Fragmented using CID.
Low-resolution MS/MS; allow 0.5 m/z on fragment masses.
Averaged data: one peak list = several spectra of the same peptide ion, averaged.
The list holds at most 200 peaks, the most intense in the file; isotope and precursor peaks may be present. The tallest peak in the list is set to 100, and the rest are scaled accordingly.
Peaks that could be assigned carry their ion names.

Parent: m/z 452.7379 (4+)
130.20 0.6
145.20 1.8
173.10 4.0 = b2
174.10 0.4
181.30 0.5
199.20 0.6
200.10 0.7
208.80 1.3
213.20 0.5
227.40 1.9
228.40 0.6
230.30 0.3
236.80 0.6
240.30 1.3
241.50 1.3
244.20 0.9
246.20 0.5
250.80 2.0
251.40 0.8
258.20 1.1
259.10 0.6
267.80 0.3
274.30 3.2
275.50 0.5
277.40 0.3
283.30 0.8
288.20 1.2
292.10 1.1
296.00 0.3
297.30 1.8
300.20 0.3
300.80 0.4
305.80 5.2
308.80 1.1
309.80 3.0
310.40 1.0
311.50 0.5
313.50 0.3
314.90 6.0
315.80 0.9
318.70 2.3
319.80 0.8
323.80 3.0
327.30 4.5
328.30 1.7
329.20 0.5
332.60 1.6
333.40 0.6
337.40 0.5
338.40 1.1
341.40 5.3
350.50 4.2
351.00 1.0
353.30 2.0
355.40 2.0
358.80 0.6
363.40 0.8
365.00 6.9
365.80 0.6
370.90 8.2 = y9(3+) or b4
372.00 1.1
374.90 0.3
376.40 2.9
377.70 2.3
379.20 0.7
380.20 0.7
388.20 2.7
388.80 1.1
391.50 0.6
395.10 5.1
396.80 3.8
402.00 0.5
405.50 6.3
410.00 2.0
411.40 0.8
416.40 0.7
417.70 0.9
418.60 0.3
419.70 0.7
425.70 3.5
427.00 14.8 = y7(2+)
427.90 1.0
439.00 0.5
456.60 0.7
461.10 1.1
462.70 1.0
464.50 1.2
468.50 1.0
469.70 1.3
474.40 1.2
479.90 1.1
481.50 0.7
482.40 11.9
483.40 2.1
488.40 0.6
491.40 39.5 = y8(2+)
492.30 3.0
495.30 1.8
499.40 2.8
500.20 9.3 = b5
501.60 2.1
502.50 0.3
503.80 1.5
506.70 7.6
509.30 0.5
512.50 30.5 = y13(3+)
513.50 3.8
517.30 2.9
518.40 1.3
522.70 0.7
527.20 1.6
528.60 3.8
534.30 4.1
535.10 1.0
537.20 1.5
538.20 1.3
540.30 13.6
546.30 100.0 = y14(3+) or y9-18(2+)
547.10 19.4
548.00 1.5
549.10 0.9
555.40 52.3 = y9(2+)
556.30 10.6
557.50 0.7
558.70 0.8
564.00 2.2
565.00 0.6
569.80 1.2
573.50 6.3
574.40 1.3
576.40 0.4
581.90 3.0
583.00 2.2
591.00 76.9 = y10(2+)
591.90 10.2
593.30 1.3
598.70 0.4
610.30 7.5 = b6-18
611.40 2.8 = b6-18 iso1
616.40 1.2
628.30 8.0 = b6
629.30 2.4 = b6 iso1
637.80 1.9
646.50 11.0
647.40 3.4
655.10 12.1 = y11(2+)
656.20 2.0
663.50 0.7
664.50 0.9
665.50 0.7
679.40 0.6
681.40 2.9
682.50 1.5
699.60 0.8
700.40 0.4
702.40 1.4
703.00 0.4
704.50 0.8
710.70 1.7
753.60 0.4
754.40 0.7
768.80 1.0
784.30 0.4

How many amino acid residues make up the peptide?
The peptide has 16 residues.

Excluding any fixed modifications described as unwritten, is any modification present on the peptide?
No, none.

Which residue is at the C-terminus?
Lysine [K].

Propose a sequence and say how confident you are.
TATPEQAQEVHAEIRK
Probability correct: 0.99

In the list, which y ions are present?
y7, y8, y9, y10, y11 and y13.

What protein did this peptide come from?
Triosephosphate isomerase (tpi1, P07669), residues 175 to 190.

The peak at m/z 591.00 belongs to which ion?
m/z 591.00 is identified as y10(2+), representing the last 10 residues (AQEVHAEIRK), charge 2+.

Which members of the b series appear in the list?
b2, b5 and b6.